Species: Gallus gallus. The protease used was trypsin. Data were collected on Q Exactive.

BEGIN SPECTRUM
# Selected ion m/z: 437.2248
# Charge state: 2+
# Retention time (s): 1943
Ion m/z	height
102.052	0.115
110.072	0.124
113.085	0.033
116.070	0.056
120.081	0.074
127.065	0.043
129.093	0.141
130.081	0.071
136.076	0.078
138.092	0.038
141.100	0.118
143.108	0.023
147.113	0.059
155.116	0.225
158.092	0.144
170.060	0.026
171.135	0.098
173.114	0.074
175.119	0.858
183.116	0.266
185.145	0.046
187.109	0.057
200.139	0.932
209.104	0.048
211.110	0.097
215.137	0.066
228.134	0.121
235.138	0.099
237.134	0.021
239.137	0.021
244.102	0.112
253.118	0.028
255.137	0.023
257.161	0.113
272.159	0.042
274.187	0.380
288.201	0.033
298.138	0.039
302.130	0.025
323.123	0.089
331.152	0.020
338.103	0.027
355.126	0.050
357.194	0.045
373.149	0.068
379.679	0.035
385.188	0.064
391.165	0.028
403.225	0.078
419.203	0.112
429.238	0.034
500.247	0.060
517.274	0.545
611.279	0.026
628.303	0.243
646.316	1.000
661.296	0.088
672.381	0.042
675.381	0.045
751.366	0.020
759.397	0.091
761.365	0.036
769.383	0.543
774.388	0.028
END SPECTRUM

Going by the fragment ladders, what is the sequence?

A neutral mass of 872.435 Da follows from the precursor at m/z 437.2248 with charge 2+.

Series: y; read from: C-terminus; start: water plus a proton (19.018):
y1 175.119: +156.101 = R
y2 274.187: +99.068 = V
y4 517.274: +243.087 = a mass that would fit D + Q, or E + N, or G + W
y5 646.316: +129.042 = E
y6 759.397: +113.081 = L/I
From the final y ion to the whole peptide (MH+): 114.05 = N

What the steps support is NLE[243.087 Da]VR; they leave the rest open. Leu and Ile weigh the same, so both are written L.

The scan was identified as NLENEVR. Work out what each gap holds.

NE weighs 243.086, for the gap of 243.087.
Whole peptide: calculated 872.435 Da, measured 872.435.

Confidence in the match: very strong, 99%
Peak identities:
  158.09 y1-NH3
  175.12 y1
  200.14 a2
  211.11 b2-NH3
  228.13 b2
  257.16 y2-NH3
  274.19 y2
  500.25 y4-NH3
  517.27 y4
  628.30 y5-H2O
  646.32 y5
  759.40 y6